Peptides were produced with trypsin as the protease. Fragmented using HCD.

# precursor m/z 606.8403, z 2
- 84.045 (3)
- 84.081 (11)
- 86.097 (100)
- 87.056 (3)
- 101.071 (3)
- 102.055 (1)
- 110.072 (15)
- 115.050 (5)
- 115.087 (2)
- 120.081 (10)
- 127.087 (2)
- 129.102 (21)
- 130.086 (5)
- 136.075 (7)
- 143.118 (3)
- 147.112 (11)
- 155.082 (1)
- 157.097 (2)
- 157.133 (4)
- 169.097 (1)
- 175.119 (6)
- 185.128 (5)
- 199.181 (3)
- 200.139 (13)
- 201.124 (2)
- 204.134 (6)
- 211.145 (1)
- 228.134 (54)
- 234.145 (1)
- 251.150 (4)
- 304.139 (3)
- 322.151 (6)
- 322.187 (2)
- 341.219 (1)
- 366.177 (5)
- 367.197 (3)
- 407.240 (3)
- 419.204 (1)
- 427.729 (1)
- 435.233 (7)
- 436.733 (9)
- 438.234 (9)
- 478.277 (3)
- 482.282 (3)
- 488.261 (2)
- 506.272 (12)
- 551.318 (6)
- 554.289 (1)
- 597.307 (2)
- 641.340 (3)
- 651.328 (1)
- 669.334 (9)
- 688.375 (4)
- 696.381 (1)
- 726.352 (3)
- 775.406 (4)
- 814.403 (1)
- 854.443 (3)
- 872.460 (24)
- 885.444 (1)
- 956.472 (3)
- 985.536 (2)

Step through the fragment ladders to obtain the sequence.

Since the precursor at m/z 606.8403 has charge 2+, its neutral mass is 1211.666 Da.

y ions in order from the C-terminus, measured from water plus a proton (19.018):
y1 147.112: +128.094 = K
y2 204.134: +57.022 = G
y3 367.197: +163.063 = Y
y4 438.234: +71.037 = A
y5 551.318: +113.084 = L/I
y6 688.375: +137.057 = H
y7 775.406: +87.031 = S
y8 872.460: +97.054 = P
y9 985.536: +113.076 = L/I
MH+ - last y ion: 227.14 = a gap that fits A + R, or L/I + N, or Q + V (order open)

b series, N-terminal residue first, counted from a proton (1.007):
b ion 115.050: +114.043 = a gap consistent with N, or G + G
b ion 228.134: +113.084 = L/I
b ion 341.219: +113.085 = L/I

Partial sequence: {114.043}LLPSHLAYGK. Any L could be I.

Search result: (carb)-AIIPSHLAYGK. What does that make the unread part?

114.043: (carb)-A, 114.043 by calculation
Whole peptide: calculated 1211.666 Da, measured 1211.666.

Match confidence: near certain
Labelled peaks:
m/z 147.11: y1
m/z 204.13: y2
m/z 367.20: y3
m/z 438.23: y4
m/z 551.32: y5
m/z 688.38: y6
m/z 775.41: y7
m/z 872.46: y8
m/z 436.73: y8 2+
m/z 985.54: y9
m/z 115.05: b1
m/z 228.13: b2
m/z 341.22: b3
m/z 129.10: y1-H2O
m/z 130.09: y1-NH3
m/z 854.44: y8-H2O
m/z 427.73: y8-H2O 2+
m/z 87.06: a1
m/z 200.14: a2
m/z 157.13: internal-LA-CO
m/z 185.13: internal-LA
m/z 211.15: internal-IP
m/z 251.15: internal-HL
m/z 304.14: internal-PSH-H2O
m/z 322.15: internal-PSH
m/z 322.19: internal-HLA
m/z 435.23: internal-IPSH
m/z 506.27: internal-PSHLA
m/z 669.33: internal-PSHLAY
m/z 84.08: imm. K-NH3
m/z 86.10: imm. L/I
m/z 110.07: imm. H
m/z 136.08: imm. Y